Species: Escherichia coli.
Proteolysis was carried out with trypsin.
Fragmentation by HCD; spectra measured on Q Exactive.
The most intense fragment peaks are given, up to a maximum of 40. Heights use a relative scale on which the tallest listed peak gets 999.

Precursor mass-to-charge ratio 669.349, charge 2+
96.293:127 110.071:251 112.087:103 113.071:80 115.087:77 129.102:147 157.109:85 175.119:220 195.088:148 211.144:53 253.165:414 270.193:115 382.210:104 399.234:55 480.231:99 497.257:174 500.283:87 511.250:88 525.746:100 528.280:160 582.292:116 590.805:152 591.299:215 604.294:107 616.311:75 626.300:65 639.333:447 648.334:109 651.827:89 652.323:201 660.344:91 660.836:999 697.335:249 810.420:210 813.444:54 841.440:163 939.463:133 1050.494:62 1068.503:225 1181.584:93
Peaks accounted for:
175.12	y_1 +R
497.26	y_3 +QH(cam)
626.30	y_4 +E
697.34	y_5 +A
810.42	y_6 +I
939.46	y_7 +E
1068.50	y_8 +E
270.19	b_2 +LR
399.23	b_3 +E
528.28	b_4 +E
841.44	b_7 +IAE
582.29	b_9(2+) +QH(cam)
157.11	y_1-H2O
480.23	y_3-NH3
1050.49	y_8-H2O
525.75	y_8-H2O(2+)
604.29	y_9-NH3(2+)
253.17	b_2-NH3
382.21	b_3-NH3
511.25	b_4-NH3
500.28	a_4
813.44	a_7
660.34	prec-H2O(2+)
660.84	prec-NH3(2+)
110.07	H immonium
112.09	R-NH3 immonium
Best hit: LREEIAEQH(cam)R
Reliability: moderate
Measured neutral mass: 1336.683 Da